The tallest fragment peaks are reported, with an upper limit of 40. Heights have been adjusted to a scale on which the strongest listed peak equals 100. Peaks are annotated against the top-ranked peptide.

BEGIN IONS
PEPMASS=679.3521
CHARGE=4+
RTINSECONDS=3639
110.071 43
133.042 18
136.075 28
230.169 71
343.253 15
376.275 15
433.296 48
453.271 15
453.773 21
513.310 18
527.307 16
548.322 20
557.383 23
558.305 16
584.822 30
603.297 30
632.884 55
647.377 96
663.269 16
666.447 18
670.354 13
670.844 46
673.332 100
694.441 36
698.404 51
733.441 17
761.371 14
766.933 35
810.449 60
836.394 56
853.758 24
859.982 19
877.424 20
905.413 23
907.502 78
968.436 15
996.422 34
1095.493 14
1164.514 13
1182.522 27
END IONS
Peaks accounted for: 110.071 -> imm(H), 133.042 -> imm(C(cam)), 136.075 -> imm(Y), 230.169 -> tag ion, 376.275 -> y1, 433.296 -> y2, 548.322 -> y3, 558.305 -> b3, 603.297 -> b11^3, 632.884 -> y7^2, 673.332 -> b4, 698.404 -> y8^2, 761.371 -> b15^3, 766.933 -> y9^2, 810.449 -> y5, 836.394 -> b5, 859.982 -> y11^2, 907.502 -> y6, 968.436 -> a6, 996.422 -> b6, 1095.493 -> b7, 1164.514 -> b8-H2O, 1182.522 -> b8
Best hit: [TMT6plex]-EQADYC[Carbamidomethyl]VSHMK[TMT6plex]PYVDGK[TMT6plex] [confident, 99%]
Mods: a TMT 6/10/11-plex tag on the N-terminus, carbamidomethylation on C6, a TMT 6/10/11-plex tag on K11 and a TMT 6/10/11-plex tag on K17; Monoisotopic mass: 2713.3812 Da; Cleavages seen: 13 of 16; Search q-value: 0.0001; Protein match: Spectrin alpha, non-erythrocytic 1 (SPTAN1, A0ABI8AFI9); Protein's organism: Felis catus; Precursor neutral mass: 2713.379 Da; Order not shown by the fragments: E1-A3, Y13-V14

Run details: The biological material was derived from Felis catus. Sample conditions: material: kidney medulla. Peptides were generated by digestion with trypsin. Recorded on Orbitrap Fusion Lumos.